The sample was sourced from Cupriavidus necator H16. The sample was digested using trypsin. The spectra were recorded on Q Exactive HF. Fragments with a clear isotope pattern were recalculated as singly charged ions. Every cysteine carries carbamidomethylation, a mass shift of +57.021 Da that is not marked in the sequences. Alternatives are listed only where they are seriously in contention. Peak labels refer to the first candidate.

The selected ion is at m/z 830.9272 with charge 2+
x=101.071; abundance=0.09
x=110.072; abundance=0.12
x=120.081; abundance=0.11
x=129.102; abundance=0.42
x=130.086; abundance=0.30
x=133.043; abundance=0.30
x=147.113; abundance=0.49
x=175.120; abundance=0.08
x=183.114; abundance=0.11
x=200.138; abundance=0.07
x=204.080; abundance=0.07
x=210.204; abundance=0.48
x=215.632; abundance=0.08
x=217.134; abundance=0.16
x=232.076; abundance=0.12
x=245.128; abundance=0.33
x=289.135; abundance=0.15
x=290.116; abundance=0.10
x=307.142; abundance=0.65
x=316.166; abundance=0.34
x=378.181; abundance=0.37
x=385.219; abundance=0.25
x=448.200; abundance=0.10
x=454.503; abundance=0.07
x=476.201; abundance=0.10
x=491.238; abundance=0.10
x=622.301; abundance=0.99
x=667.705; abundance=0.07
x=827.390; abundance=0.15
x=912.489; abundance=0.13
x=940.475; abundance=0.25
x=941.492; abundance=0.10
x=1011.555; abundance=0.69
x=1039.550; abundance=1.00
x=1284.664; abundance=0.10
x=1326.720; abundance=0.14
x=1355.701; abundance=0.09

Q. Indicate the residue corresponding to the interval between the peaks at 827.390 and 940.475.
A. They sit 113.085 apart, and that matches leucine or isoleucine (L/I) (residue mass 113.084).

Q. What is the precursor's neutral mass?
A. The value is 1659.840 Da, the product of (m/z − 1.00728) and 2.

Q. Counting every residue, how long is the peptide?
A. Peptide length = 14 residues.

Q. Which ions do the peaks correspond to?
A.
| m/z | ion |
|---|---|
| 1039.55 | b9+ |
| 622.30 | y5+ |
| 1011.56 | a9+ |
| 307.14 | y2+ |
| 147.11 | y1+ |
| 129.10 | y1-H2O+ |
| 378.18 | y3+ |
| 316.17 | int. PFA |
| 245.13 | int. PF |
| 133.04 | C(cam) immonium |
| 130.09 | y1-NH3+ |
| 940.48 | b8+ |
| 385.22 | b3+ |
| 217.13 | int. PF-CO |
| 827.39 | b7+ |
| 912.49 | a8+ |
| 232.08 | int. AC |
| 120.08 | F immonium |
| 290.12 | y2-NH3+ |
| 101.07 | Q immonium |
| 204.08 | int. AC-CO |

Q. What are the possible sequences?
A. RLDQEQGLVPFACK 99%